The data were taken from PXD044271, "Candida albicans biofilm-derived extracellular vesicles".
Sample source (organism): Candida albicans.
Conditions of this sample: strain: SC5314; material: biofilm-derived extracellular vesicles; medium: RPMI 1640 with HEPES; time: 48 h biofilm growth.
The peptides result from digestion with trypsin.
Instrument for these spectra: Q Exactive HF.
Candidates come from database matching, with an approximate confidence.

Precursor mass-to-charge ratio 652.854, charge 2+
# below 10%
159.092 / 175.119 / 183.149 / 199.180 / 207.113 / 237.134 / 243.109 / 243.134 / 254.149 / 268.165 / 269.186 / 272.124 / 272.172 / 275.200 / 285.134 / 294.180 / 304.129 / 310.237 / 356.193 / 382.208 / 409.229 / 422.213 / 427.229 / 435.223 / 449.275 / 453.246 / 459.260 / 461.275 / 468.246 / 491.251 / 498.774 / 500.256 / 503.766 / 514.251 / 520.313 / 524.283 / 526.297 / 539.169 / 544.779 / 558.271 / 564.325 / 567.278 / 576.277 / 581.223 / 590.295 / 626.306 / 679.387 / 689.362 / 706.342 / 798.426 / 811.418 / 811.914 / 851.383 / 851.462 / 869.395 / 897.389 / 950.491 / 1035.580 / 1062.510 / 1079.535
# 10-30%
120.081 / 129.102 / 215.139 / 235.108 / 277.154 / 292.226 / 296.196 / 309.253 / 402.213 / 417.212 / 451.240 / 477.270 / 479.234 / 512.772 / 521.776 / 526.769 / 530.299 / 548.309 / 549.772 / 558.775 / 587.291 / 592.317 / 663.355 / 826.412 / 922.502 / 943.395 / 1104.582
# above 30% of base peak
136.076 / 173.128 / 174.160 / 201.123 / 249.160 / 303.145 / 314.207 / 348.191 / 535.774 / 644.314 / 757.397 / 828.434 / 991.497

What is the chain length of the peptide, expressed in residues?
It has 12 residues.

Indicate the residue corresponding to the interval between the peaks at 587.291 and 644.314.
A residue mass of 57.021, that of glycine (G), matches the observed gap of 57.023.

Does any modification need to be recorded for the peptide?
Negative.

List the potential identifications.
{"SIIYALGGQVHF": "confident, 99%"}

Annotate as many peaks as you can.
y2+ at 303.145, y3+ at 402.213, y5+ at 587.291, y6+ at 644.314, y7+ at 757.397, y8+ at 828.434, y9+ at 991.497, y10+ at 1104.582, b2+ at 201.123, b3+ at 314.207, b4+ at 477.270, b5+ at 548.309, y2-H2O+ at 285.134, b3-H2O+ at 296.196, b4-H2O+ at 459.260, b5-H2O+ at 530.299, a2+ at 173.128, a4+ at 449.275, a5+ at 520.313, YA-CO internal at 207.113, YA internal at 235.108, VH internal at 237.134, GGQ internal at 243.109, IY-CO internal at 249.160, IY internal at 277.154, IYA internal at 348.191, LGGQ internal at 356.193, GQVH internal at 422.213, IIYA internal at 461.275, imm F at 120.081, imm Y at 136.076

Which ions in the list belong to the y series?
y2, y3, y5, y6, y7, y8, y9 and y10.

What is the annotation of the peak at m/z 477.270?
What appears at m/z 477.270 is b4+, namely the first 4 residues (SIIY), charge 1+.

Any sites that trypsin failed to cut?
Zero.

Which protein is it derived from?
Secreted aspartic protease 6 (SAP6, Q5AC08), residues 309 to 320.